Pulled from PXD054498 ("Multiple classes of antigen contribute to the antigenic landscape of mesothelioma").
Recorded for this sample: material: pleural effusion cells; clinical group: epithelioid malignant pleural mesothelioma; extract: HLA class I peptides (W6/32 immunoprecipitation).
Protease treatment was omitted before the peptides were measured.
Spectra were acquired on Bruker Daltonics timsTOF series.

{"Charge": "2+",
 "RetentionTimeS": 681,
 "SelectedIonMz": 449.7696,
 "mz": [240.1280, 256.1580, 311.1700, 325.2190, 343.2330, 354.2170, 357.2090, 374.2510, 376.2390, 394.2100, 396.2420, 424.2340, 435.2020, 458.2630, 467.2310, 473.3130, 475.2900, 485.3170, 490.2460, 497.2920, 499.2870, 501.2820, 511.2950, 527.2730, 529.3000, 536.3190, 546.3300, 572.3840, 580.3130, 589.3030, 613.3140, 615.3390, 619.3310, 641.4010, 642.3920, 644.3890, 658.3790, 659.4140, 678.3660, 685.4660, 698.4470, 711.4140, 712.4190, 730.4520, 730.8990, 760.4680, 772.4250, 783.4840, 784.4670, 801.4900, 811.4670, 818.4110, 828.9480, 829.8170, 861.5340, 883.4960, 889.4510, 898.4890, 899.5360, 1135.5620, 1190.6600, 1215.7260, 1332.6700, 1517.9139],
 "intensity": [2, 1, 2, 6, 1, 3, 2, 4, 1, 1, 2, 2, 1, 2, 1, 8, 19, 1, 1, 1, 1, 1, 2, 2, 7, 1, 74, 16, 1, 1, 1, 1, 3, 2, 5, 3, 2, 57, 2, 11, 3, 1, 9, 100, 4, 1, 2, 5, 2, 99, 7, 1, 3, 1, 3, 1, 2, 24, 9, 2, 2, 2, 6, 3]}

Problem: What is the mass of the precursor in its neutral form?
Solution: Computed: 897.525 Da. Method: (m/z − 1.00728) × 2.

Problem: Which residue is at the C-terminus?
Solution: R (arginine).

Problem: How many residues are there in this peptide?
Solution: 9 residues.

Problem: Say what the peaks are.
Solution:
y3+: 374.2510
y4+: 475.2900
y5+: 546.3300
y6+: 659.4140
y7+: 730.4520
y8+: 801.4900
b3+: 240.1280
y4-NH3+: 458.2630
y5-NH3+: 529.3000
y6-H2O+: 641.4010
y6-NH3+: 642.3920
y7-NH3++: 357.2090
y8-H2O+: 783.4840
y8-NH3+: 784.4670

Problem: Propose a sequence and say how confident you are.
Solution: PAAIATAKR, probability 90%